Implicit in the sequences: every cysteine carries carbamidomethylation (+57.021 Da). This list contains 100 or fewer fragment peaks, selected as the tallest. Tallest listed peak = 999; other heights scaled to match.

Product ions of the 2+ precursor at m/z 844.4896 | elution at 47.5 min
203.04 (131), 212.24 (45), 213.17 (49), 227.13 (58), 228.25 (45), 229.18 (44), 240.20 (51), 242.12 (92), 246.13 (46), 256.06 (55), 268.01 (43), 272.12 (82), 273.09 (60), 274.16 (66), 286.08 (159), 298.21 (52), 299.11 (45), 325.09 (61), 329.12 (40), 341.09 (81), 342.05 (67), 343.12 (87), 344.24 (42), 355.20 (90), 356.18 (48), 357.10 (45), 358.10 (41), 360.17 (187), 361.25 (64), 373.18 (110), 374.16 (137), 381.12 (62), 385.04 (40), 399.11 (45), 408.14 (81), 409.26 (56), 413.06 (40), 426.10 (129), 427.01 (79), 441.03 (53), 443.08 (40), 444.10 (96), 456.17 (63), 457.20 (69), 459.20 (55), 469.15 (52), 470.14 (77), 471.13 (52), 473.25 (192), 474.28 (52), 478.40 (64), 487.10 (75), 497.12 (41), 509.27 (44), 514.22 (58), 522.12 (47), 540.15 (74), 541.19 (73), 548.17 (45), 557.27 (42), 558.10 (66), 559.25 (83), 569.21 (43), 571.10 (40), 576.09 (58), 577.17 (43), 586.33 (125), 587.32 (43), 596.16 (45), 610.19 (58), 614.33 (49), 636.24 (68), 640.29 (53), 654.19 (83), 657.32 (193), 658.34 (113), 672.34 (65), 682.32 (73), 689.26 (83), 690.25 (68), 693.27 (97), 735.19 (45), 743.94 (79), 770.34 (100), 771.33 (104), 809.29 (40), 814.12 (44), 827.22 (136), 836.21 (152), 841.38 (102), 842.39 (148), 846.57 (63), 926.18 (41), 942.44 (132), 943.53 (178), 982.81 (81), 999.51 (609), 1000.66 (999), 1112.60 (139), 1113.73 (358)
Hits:
1. TTTSANLGTALAILGKR [0.99]
Molecular formula: C72H130N22O24; Precursor error: +1.1 ppm; From protein: Septum site-determining protein MinD (minD, Q01464); Protein positions: 17-33; Stretches of unproven order: T3-N6, G15-R17
Peak annotations: 203.04 (b2); 286.08 (b3-H2O or y2-NH3); 343.12 (y3-NH3); 360.17 (y3); 361.25 (y3 isotope); 373.18 (b4-H2O); 444.10 (b5-H2O); 456.17 (y4-NH3); 473.25 (y4); 474.28 (y4 isotope); 548.17 (a6); 558.10 (b6-H2O); 559.25 (b6-NH3); 576.09 (b6); 586.33 (y5); 587.32 (y5 isotope); 657.32 (y6); 689.26 (b7); 770.34 (y7); 841.38 (y8); 942.44 (y9); 999.51 (y10); 1112.60 (y11)

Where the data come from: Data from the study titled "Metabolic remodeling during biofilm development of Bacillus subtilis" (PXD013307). The sample originates from Bacillus subtilis subsp. subtilis NCIB 3610 = ATCC 6051 = DSM 10. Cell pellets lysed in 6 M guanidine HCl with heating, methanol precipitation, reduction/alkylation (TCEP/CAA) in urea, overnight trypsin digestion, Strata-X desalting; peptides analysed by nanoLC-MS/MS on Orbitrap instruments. Proteins were proteolysed with trypsin. Fragmented using HCD. Expect fragment mass errors of up to 0.5 m/z.